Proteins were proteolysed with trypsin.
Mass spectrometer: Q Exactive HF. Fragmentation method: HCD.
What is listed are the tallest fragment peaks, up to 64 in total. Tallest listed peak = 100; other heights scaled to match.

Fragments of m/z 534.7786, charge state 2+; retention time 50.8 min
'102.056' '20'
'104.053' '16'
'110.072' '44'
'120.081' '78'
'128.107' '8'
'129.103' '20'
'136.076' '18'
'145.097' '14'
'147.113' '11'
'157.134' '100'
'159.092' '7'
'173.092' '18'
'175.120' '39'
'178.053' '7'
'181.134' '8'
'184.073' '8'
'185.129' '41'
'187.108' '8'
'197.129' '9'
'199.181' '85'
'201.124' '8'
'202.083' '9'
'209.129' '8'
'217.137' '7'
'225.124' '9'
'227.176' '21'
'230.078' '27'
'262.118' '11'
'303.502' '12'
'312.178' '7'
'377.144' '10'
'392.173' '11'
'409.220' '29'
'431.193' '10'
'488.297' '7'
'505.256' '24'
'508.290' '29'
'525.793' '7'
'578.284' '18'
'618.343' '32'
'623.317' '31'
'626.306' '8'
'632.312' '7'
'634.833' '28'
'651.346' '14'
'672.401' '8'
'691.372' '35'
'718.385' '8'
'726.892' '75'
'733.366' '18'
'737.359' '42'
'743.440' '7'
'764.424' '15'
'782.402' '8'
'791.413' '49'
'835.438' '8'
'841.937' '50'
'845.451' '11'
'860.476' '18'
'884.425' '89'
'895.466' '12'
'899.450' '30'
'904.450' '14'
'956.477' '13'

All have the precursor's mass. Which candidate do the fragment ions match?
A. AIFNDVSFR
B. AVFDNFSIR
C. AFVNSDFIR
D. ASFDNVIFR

Chosen: A (AIFNDVSFR).

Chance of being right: 99%
Matched peaks: 157.134 is a2, 884.425 is y7, 120.081 is imm. F, 737.359 is y6, 185.129 is b2, 175.120 is y1, 623.317 is y5, 409.220 is y3, 508.290 is y4, 377.144 is int(FND)